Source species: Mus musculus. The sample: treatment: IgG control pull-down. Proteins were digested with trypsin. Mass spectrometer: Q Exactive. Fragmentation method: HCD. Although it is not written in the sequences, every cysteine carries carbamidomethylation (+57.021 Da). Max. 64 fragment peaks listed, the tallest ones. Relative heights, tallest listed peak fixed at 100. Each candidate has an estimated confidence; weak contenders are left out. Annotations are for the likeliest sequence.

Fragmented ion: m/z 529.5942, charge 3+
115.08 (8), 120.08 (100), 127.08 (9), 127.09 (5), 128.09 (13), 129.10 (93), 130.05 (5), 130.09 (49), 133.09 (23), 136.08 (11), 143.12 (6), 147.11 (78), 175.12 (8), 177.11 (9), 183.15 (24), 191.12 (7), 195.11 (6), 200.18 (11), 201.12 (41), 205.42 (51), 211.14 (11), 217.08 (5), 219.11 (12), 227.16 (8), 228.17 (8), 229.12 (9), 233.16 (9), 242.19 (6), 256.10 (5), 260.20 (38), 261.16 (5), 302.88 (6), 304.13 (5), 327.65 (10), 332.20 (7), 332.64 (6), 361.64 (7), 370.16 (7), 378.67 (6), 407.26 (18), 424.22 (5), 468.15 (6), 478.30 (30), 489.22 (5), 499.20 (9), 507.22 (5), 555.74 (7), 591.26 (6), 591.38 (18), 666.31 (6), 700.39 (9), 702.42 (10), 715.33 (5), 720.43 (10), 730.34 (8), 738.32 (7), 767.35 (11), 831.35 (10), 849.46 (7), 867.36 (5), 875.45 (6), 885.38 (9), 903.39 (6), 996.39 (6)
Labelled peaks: y1 = 147.11, y2 = 260.20, y3 = 407.26, y4 = 478.30, y5 = 591.38, y6 = 720.43, y7 = 849.46, b2 = 228.17, b8 = 996.39, y1-H2O = 129.10, y1-NH3 = 130.09, y2-H2O = 242.19, y6-H2O = 702.42, b2-NH3 = 211.14, a2 = 200.18, int(AF-CO) = 191.12, int(SL) = 201.12, int(AF) = 219.11, int(FL-CO) = 233.16, int(FL) = 261.16, int(IAF) = 332.20, immonium F = 120.08
Best candidate: KVESLQEEIAFLK with an iron(III) ion in place of three protons (+52.911 Da); the site is not settled
Estimated probability: 0.90
Protein's organism: Mus musculus
Measured neutral mass: 1585.761 Da